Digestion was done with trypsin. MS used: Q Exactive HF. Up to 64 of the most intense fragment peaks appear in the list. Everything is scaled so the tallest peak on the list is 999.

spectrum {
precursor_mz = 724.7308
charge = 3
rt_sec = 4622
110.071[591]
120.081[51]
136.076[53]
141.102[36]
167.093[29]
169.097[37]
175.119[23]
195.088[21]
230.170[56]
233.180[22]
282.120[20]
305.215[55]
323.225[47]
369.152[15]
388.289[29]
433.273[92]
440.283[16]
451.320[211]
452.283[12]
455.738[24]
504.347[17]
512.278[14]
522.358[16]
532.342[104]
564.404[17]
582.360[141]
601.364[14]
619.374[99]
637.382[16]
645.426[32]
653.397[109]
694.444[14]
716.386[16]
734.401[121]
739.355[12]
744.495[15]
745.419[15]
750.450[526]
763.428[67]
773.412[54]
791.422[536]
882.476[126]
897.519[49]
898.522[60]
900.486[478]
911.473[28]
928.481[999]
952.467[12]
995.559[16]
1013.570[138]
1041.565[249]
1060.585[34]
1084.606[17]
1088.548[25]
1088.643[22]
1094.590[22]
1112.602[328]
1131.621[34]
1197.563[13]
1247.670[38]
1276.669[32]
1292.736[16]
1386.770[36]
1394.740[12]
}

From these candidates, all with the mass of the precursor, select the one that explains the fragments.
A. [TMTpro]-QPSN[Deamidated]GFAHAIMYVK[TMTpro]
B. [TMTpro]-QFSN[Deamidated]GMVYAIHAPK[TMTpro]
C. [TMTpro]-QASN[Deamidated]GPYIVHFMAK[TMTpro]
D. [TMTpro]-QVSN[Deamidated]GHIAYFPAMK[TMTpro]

D, which is [TMTpro]-QVSN[Deamidated]GHIAYFPAMK[TMTpro]. For the b and y ions, the match counts are 2 for A, 2 for B, 5 for C and 15 for D.

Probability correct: 99%
Annotated peaks: 928.481 [b6]; 110.071 [H immonium]; 791.422 [b5]; 750.450 [y4]; 900.486 [a6]; 1112.602 [b8]; 1041.565 [b7]; 451.320 [y1]; 582.360 [y2]; 1013.570 [a7]; 734.401 [b4]; 653.397 [y3]; 532.342 [b2]; 619.374 [b3]; 433.273 [b1]; 763.428 [a5]; 305.215 [whole tag]; 773.412 [b5-H2O]; 136.076 [Y immonium]; 120.081 [F immonium]; 897.519 [y5]; 169.097 [int PA]; 141.102 [int PA-CO]; 1060.585 [y6]; 1131.621 [y7]; 167.093 [int GH-CO]; 455.738 [b6-H2O++]; 1094.590 [b8-H2O]; 195.088 [int GH]; 504.347 [a2]; 1084.606 [a8]; 716.386 [b4-H2O]; 512.278 [b7-H2O++]; 601.364 [b3-H2O]